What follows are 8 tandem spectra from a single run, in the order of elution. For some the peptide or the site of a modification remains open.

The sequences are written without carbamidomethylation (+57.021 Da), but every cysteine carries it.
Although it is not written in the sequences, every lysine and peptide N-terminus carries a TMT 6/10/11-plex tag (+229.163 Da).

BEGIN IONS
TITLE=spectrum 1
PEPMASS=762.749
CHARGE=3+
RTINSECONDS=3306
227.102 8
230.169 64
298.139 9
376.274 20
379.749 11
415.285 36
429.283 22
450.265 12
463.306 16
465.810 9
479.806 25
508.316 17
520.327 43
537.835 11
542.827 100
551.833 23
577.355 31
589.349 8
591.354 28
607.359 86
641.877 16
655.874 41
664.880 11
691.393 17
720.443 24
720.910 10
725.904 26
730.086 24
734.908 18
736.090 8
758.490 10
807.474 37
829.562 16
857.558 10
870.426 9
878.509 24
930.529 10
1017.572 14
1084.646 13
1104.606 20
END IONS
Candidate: GKGGVTGS[Phospho]PEASISGSK 99%
Bond coverage: 12 of 16; Residues the ladder does not order: G1-G4, P9-E10
Fragment annotation: int. PE at 227.102; whole tag at 230.169; int. PEA at 298.139; y(1)+ at 376.274; b(4)++ at 379.749; int. KG at 415.285; b(5)++ at 429.283; y(2)+ at 463.306; b(6)++ at 479.806; b(7)++ at 508.316; y(3)+ at 520.327; b(8)-H3PO4++ at 542.827; y(4)-H2O+ at 589.349; b(9)-H3PO4++ at 591.354; y(4)+ at 607.359; b(10)-H3PO4++ at 655.874; b(11)-H3PO4++ at 691.393; y(5)+ at 720.443; prec-H3PO4+++ at 730.086; b(12)-H3PO4++ at 734.908; b(4)+ at 758.490; y(6)+ at 807.474; a(5)+ at 829.562; b(5)+ at 857.558; y(7)+ at 878.509; b(8)-H3PO4+ at 1084.646; y(9)+ at 1104.606

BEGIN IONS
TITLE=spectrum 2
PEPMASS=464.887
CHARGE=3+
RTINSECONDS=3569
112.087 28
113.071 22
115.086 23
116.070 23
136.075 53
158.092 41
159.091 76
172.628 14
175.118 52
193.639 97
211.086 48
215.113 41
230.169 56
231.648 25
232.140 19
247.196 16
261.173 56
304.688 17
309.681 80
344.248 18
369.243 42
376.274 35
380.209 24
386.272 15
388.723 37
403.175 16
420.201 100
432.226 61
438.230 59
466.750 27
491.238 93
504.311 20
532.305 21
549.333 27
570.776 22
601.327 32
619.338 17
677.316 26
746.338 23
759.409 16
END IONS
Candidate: RYS[Phospho]WAGMGR 99%
Bond coverage: 7 of 8; Residues the ladder does not order: G6-M7
Fragment annotation: R-NH3 immonium at 112.087; Y immonium at 136.075; y(1)-NH3+ at 158.092; W immonium at 159.091; y(1)+ at 175.118; b(1)++ at 193.639; y(2)-NH3+ at 215.113; whole tag at 230.169; y(2)+ at 232.140; b(3)-H3PO4++ at 309.681; b(1)+ at 386.272; y(4)-NH3+ at 403.175; y(4)+ at 420.201; prec-H3PO4+++ at 432.226; b(6)-H3PO4++ at 466.750; y(5)+ at 491.238; b(2)-NH3+ at 532.305; b(2)+ at 549.333; y(6)+ at 677.316; y(7)-H3PO4+ at 746.338

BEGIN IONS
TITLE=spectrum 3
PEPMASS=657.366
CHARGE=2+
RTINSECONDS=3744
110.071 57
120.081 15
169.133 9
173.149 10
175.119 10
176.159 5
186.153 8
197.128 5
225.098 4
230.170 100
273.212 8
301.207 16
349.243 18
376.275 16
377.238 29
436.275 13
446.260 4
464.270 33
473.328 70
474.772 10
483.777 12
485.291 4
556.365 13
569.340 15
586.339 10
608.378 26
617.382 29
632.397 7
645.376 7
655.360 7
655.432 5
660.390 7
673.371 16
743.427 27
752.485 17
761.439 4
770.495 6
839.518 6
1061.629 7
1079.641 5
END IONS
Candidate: FSPVT[Phospho]PK 99%
Bond coverage: 5 of 6; Residues the ladder does not order: P3-V4
Fragment annotation: F immonium at 120.081; int. PV-CO at 169.133; int. PV at 197.128; whole tag at 230.170; a(1)+ at 349.243; y(1)+ at 376.275; b(1)+ at 377.238; a(2)+ at 436.275; b(2)-H2O+ at 446.260; b(2)+ at 464.270; y(2)+ at 473.328; y(3)-H3PO4+ at 556.365; prec-H3PO4++ at 608.378; a(4)+ at 632.397; y(4)-H3PO4+ at 655.432; b(4)+ at 660.390; b(5)-H3PO4+ at 743.427; y(5)-H3PO4+ at 752.485; y(6)-H3PO4+ at 839.518

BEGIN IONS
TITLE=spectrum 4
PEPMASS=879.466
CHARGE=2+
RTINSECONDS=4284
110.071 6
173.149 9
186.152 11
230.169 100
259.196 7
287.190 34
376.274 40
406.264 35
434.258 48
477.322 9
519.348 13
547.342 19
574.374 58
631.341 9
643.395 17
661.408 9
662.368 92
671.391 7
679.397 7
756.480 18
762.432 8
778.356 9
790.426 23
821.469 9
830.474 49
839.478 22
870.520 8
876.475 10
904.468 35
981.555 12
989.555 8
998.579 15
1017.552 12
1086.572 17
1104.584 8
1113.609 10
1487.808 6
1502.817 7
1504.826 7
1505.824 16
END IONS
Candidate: GFIDQNLS[Phospho]PTK 99%
Bond coverage: 10 of 10; Residues the ladder does not order: none
Fragment annotation: whole tag at 230.169; a(1)+ at 259.196; b(1)+ at 287.190; y(1)+ at 376.274; a(2)+ at 406.264; b(2)+ at 434.258; y(2)+ at 477.322; a(3)+ at 519.348; b(3)+ at 547.342; y(3)+ at 574.374; y(4)-H3PO4+ at 643.395; b(4)+ at 662.368; y(5)-H3PO4+ at 756.480; a(5)+ at 762.432; b(5)+ at 790.426; prec-H3PO4++ at 830.474; y(6)-H3PO4+ at 870.520; a(6)+ at 876.475; b(6)+ at 904.468; a(7)+ at 989.555; y(7)-H3PO4+ at 998.579; b(7)+ at 1017.552; b(8)-H3PO4+ at 1086.572; y(8)-H3PO4+ at 1113.609

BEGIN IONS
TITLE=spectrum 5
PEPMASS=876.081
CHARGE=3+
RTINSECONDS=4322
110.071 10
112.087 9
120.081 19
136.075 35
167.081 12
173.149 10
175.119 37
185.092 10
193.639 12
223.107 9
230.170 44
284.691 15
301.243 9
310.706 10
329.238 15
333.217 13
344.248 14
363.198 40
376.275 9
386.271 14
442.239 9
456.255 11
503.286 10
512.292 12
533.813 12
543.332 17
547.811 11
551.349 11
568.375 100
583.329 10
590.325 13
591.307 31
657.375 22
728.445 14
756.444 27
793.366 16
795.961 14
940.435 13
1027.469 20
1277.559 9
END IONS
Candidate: RLS[Phospho]PPSSSAASSYSFSDLNSTR 90%
Bond coverage: 4 of 21; Residues the ladder does not order: L2-D17, L18-N19, S20-T21
Fragment annotation: R-NH3 immonium at 112.087; F immonium at 120.081; Y immonium at 136.075; int. PS-H2O at 167.081; y(1)+ at 175.119; int. PS at 185.092; b(1)++ at 193.639; whole tag at 230.170; b(3)-H3PO4++ at 284.691; b(4)-H3PO4++ at 333.217; y(3)+ at 363.198; b(1)+ at 386.271; b(8)-H3PO4++ at 512.292; b(9)-H3PO4++ at 547.811; b(3)-H3PO4+ at 568.375; b(10)-H3PO4++ at 583.329; y(5)+ at 590.325

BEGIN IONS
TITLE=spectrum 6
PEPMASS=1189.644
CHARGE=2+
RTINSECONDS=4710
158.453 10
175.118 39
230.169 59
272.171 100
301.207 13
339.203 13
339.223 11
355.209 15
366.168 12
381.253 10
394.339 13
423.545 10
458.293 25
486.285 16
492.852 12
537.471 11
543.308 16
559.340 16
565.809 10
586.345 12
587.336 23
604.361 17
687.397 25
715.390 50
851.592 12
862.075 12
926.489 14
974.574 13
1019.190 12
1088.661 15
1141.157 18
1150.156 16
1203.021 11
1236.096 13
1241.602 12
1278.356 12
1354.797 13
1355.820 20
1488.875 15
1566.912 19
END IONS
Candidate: AGQTQPNPGILPIQPALT[Phospho]PR 90%
Bond coverage: 7 of 19; Residues the ladder does not order: G2-Q3, P6-N7, P8-T18
Fragment annotation: y(1)+ at 175.118; whole tag at 230.169; y(2)+ at 272.171; b(1)+ at 301.207; int. PIQ at 339.203; y(3)-H3PO4+ at 355.209; a(3)+ at 458.293; b(3)+ at 486.285; a(4)+ at 559.340; b(4)+ at 587.336; a(5)+ at 687.397; b(5)+ at 715.390; b(7)+ at 926.489; y(9)-H3PO4+ at 974.574

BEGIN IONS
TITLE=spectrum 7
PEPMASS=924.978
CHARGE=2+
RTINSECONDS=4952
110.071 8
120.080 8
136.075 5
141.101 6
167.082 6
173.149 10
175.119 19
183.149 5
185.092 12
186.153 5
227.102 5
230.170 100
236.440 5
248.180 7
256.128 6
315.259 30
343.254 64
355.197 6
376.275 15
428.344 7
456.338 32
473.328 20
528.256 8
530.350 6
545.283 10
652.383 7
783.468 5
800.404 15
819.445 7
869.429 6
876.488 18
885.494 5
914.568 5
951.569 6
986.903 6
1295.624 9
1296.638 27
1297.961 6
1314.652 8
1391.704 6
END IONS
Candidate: LLPETVS[Phospho]PSAPSWR 98%
Bond coverage: 5 of 13; Residues the ladder does not order: P3-S7, P8-A10, P11-W13
Fragment annotation: y(1)+ at 175.119; whole tag at 230.170; int. PSA at 256.128; a(1)+ at 315.259; b(1)+ at 343.254; a(2)+ at 428.344; b(2)+ at 456.338; y(4)-NH3+ at 528.256; y(4)+ at 545.283; y(7)+ at 800.404; y(8)-H3PO4+ at 869.429; b(7)-H3PO4+ at 951.569

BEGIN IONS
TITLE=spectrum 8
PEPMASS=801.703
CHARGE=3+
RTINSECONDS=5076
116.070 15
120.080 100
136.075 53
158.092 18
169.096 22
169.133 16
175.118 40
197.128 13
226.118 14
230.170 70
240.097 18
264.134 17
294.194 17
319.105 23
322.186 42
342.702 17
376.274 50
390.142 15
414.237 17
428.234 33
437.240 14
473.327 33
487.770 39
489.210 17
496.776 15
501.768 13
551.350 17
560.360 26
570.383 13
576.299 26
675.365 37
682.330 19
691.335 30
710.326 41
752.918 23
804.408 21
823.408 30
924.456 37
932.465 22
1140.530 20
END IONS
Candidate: RTQS[Phospho]GNFYTDTLGMAEFR 80% / RT[Phospho]QSGNFYTDTLGMAEFR 20%
Same sequence; the site is what is uncertain.
Fragment annotation under the best match: F immonium at 120.080; Y immonium at 136.075; y(1)-NH3+ at 158.092; y(1)+ at 175.118; y(3)++ at 226.118; whole tag at 230.170; y(2)+ at 322.186; b(4)-H3PO4++ at 342.702; b(6)-H3PO4++ at 428.234; b(7)-H3PO4++ at 501.768; b(10)-H3PO4++ at 691.335; y(6)+ at 710.326; y(7)+ at 823.408; y(8)+ at 924.456; y(10)+ at 1140.530

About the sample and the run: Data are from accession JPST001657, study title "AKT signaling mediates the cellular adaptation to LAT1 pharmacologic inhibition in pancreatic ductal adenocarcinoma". Sample from Homo sapiens. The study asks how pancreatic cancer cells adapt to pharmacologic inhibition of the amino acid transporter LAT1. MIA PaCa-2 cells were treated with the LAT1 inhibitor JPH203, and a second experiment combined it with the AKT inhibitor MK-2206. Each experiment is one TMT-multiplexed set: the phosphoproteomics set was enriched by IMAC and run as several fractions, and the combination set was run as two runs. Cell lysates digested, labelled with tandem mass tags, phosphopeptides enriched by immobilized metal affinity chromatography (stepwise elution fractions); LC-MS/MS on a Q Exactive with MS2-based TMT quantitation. Cleaved with trypsin. For these measurements the instrument was Q Exactive.